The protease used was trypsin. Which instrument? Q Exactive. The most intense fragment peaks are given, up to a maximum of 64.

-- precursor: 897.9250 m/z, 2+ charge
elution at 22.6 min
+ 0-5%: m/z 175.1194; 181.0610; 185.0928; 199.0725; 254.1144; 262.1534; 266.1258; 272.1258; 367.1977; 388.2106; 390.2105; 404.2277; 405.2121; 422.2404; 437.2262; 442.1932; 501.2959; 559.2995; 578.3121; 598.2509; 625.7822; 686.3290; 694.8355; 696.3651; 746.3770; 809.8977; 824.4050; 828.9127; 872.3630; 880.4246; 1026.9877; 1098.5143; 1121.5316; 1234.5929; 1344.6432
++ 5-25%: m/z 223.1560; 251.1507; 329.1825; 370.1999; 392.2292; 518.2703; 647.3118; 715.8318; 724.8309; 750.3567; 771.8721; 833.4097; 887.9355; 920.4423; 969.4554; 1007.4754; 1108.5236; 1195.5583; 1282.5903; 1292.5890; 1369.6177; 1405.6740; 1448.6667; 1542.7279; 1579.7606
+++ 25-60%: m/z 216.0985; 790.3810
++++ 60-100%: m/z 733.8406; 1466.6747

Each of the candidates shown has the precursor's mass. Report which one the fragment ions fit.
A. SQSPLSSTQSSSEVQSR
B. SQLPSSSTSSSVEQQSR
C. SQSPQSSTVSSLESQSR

B
Matching the b and y ions to the spectrum gives 10 for A, 19 for B and 6 for C.

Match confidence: confident, 99%
Fragment assignments: 175.1194 y(1), 185.0928 internal PS, 199.0725 b(2)-NH3, 216.0985 b(2), 254.1144 internal PSS-H2O, 262.1534 y(2), 272.1258 internal PSS, 329.1825 b(3), 390.2105 y(3), 518.2703 y(4), 647.3118 y(5), 724.8309 y(14)-H2O++, 733.8406 y(14)++, 746.3770 y(6), 790.3810 y(15)++, 833.4097 y(7), 920.4423 y(8), 1007.4754 y(9), 1108.5236 y(10), 1195.5583 y(11), 1282.5903 y(12), 1369.6177 y(13), 1448.6667 y(14)-H2O, 1466.6747 y(14), 1579.7606 y(15)
Probable co-eluting peptide: HIHIWHGSEHHQFK/2 at m/z 896.94, with 251.1507 b(2), 388.2106 b(3), 422.2404 y(3), 501.2959 b(4), 559.2995 y(4), 969.4554 y(8), 1234.5929 b(10), 1292.5890 y(10), 1405.6740 y(11), 1542.7279 y(12)